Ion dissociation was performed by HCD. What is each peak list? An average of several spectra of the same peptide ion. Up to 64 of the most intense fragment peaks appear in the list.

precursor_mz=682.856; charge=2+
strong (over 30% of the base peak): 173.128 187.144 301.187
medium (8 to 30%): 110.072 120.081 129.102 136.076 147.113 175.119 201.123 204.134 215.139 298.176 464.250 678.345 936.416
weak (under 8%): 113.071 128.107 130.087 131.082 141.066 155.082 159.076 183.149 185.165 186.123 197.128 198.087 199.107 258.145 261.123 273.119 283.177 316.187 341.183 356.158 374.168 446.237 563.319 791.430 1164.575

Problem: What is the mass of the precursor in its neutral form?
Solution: A neutral mass of 1363.697 Da follows from (m/z − 1.00728) × 2.

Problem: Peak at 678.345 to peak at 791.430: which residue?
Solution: Observed 113.085, residue mass 113.084, matched to leucine or isoleucine (L/I).

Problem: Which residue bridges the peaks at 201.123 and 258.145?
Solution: They sit 57.022 apart, and that matches glycine (G) (residue mass 57.021).

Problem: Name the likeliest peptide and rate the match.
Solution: SIGTNTIDVYPGK (99%)

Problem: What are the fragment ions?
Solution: a2 (173.13), y3 (301.19), internal-TI-28 (187.14), b2 (201.12), y4 (464.25), Imm-Y (136.08), y2 (204.13), y1-18 (129.10), internal-TI (215.14), y1 (147.11), y6 (678.35), internal-TI-18 (197.13), b3 (258.15), internal-GT-18 (141.07), y1-17 (130.09), y7 (791.43), y3-18 (283.18), internal-GT (159.08), y5 (563.32), y2-18 (186.12), internal-PG (155.08), internal-GT-28 (131.08), internal-GTNT (374.17), y4-18 (446.24), b4-18 (341.18), internal-GTN (273.12), internal-YP (261.12)

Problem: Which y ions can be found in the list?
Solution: y1, y2, y3, y4, y5, y6 and y7.

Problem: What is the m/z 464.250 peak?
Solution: The peak at m/z 464.250 belongs to y4, i.e. the last 4 residues (YPGK), charge 1+.

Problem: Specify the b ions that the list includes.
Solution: b2 and b3.